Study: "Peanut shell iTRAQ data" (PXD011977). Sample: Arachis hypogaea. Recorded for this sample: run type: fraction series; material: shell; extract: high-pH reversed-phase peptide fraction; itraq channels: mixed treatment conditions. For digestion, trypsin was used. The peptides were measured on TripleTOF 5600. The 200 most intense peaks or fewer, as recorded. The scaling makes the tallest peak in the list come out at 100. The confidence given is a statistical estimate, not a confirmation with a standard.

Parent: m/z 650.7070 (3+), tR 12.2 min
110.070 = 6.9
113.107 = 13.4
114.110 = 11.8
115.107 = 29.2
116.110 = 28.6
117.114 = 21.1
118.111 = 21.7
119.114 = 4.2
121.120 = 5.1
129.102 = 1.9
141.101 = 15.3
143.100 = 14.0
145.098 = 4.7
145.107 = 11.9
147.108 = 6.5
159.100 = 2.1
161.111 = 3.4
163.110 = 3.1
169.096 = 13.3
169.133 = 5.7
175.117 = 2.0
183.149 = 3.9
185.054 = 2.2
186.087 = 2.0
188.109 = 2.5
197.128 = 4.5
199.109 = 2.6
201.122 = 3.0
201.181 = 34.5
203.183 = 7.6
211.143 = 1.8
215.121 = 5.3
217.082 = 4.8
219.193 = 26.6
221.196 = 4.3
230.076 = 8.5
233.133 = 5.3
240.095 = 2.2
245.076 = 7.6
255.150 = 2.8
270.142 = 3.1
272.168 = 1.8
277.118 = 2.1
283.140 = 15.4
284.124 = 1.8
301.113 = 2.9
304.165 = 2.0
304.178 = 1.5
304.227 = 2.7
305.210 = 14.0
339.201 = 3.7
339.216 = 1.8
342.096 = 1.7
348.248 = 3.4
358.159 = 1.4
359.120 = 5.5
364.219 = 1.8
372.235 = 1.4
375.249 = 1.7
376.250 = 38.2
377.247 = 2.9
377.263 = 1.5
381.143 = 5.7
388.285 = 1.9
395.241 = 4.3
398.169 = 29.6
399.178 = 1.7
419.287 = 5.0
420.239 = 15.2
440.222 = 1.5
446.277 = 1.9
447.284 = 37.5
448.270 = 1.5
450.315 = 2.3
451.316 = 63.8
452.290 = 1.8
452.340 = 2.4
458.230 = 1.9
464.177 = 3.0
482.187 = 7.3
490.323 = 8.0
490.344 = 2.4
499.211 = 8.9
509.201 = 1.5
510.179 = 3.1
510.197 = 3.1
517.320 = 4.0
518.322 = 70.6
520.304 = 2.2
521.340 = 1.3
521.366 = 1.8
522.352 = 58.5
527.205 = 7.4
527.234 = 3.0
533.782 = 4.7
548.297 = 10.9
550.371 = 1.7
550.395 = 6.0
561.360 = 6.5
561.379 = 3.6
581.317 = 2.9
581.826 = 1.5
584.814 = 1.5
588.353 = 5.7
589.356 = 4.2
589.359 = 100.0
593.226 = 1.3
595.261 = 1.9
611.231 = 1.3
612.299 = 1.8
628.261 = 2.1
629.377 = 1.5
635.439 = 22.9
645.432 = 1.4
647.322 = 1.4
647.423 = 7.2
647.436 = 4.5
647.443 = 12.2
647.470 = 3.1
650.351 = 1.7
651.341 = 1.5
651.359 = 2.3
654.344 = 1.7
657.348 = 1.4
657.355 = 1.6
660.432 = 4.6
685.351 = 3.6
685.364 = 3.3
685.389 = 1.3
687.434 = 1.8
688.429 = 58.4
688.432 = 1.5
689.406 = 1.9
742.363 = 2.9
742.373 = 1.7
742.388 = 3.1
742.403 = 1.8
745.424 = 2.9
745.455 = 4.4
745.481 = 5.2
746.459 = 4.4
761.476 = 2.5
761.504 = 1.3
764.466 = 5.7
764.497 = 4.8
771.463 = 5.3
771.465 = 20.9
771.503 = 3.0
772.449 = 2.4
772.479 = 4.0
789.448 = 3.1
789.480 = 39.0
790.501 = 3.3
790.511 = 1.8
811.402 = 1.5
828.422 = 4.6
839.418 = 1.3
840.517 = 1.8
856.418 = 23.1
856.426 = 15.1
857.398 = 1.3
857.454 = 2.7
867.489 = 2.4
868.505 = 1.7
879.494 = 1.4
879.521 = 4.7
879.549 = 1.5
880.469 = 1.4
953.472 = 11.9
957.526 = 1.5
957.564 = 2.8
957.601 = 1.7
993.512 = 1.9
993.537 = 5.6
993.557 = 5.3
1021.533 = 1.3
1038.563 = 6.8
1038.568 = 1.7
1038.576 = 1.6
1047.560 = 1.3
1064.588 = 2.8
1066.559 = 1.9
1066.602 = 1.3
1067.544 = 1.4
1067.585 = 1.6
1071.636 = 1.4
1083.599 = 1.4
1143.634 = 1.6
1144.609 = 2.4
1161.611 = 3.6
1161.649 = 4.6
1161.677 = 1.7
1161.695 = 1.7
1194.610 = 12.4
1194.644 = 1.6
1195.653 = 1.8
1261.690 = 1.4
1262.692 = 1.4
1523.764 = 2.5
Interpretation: [+304.2054]-AAAAVTPANDELAK[+304.2054] (0.99)
Mods: an iTRAQ 8-plex tag on the N-terminus and an iTRAQ 8-plex tag on K14; Elemental formula: C71[13C]14H144N22[15N]2O27; Calculated mass: 1949.1043 Da; Precursor mass error: -2.6 ppm; Order taken from the database: none
Assigned peaks: 589.359 [b4]; 518.322 [b3]; 451.316 [y1]; 522.352 [y2]; 688.429 [b5]; 789.480 [b6]; 376.250 [b1]; 447.284 [b2]; 398.169 [PAND internal]; 115.107 [reporter]; 116.110 [reporter]; 635.439 [y3]; 118.111 [reporter]; 117.114 [reporter]; 771.465 [b6-18]; 283.140 [PAN internal]; 141.101 [PA-28 internal]; 305.210 [tag ion]; 113.107 [reporter]; 169.096 [PA internal]; 114.110 [reporter]; 230.076 [ND internal]; 490.323 [a3]; 245.076 [DE internal]; 527.205 [PANDE internal]; 359.120 [NDE internal]; 993.557 [y6]; 121.120 [reporter]; 419.287 [a2]; 764.497 [y4]; 217.082 [DE-28 internal]; 879.521 [y5]; 660.432 [a5]; 1161.649 [y8]; 119.114 [reporter]; 348.248 [a1]; 270.142 [TPA internal]; 201.122 [VT internal]; 301.113 [AND internal]; 581.317 [y8^2]; 957.564 [b8]; 1064.588 [y7]; 199.109 [TP internal]; 761.476 [a6]; 1144.609 [y8-17]; 186.087 [AN internal]; 868.505 [b7-18]; 1143.634 [y8-18]; 358.159 [DEL internal]; 1262.692 [y9]; 1047.560 [y7-17]